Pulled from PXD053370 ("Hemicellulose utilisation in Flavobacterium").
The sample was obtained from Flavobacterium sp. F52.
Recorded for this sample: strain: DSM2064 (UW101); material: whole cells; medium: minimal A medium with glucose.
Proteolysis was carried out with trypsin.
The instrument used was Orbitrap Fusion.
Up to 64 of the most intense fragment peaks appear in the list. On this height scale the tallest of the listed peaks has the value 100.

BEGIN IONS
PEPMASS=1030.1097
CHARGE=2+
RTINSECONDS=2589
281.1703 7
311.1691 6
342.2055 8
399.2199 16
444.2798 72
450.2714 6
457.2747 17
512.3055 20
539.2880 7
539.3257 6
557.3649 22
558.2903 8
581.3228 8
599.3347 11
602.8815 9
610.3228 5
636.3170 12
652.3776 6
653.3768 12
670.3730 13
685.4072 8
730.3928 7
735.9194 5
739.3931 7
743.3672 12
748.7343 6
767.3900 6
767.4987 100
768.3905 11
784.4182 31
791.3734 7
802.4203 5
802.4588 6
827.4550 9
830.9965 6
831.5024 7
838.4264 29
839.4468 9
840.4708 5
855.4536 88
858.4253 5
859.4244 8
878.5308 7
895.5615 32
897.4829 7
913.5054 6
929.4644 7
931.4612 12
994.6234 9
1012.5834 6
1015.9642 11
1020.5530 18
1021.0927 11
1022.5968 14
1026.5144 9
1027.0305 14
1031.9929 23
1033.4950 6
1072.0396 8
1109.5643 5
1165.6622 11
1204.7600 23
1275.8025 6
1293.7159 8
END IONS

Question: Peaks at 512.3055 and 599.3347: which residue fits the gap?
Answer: The difference is 87.0292, which corresponds to serine (S), residue mass 87.0320.

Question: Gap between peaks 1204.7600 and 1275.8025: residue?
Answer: The difference is 71.0425, which corresponds to alanine (A), residue mass 71.0371.

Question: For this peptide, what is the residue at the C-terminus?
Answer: It is lysine (K).

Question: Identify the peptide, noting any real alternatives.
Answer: GLVELSANAPLVQPILPLSK, 0.99

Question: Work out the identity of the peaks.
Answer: b4 = 399.2199, y4 = 444.2798, b5 = 512.3055, y5 = 557.3649, b6-H2O = 581.3228, b6 = 599.3347, y11²⁺ = 602.8815, b7 = 670.3730, b8-NH3 = 767.3900, y7 = 767.4987, b8 = 784.4182, a9 = 827.4550, y16²⁺ = 830.9965, y16²⁺ isotope = 831.5024, b9-NH3 = 838.4264, b9 = 855.4536, y8-NH3 = 878.5308, y8 = 895.5615, y9 = 994.6234, p-H2O²⁺ = 1021.0927, y11 = 1204.7600, y12 = 1275.8025
Probable second peptide in the scan: APVTVANFITLAEGTNPNVK, 2+, precursor 1028.55. Ions: y4 = 457.2747, y8 = 858.4253, b9 = 913.5054, y9 = 929.4644